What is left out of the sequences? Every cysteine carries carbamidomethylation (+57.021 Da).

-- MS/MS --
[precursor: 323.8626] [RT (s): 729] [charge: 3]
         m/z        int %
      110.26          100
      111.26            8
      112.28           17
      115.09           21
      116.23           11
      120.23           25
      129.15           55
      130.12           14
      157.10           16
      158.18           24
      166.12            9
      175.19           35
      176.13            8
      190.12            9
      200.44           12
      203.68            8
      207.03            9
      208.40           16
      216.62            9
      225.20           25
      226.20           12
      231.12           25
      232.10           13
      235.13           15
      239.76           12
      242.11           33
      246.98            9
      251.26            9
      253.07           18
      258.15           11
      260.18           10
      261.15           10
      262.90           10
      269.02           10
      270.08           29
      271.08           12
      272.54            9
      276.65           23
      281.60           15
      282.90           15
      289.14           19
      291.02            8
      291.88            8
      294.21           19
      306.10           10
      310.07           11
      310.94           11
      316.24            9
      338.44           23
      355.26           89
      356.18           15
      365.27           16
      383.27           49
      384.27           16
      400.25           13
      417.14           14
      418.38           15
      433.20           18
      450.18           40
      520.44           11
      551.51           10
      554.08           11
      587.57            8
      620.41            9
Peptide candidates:
1. RLLHQFR (0.80)
2. something unlisted (0.20)
Assignments: 110.26 [imm. H], 355.26 [a3], 129.15 [a1], 383.27 [b3], 450.18 [y3], 175.19 [y1], 242.11 [a2], 270.08 [b2], 120.23 [imm. F], 294.21 [y4^2], 384.27 [b3 iso1], 365.27 [b3-H2O], 520.44 [b4], 587.57 [y4]

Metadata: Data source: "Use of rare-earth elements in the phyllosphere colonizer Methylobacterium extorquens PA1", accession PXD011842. Source species: Methylorubrum extorquens PA1. Experimental condition: strain: PA1; material: bacterial cells. Digestion protease: trypsin. The mass spectrometer used was Orbitrap Fusion, with HCD as the fragmentation method. Fragment m/z values are accurate only to about 0.5.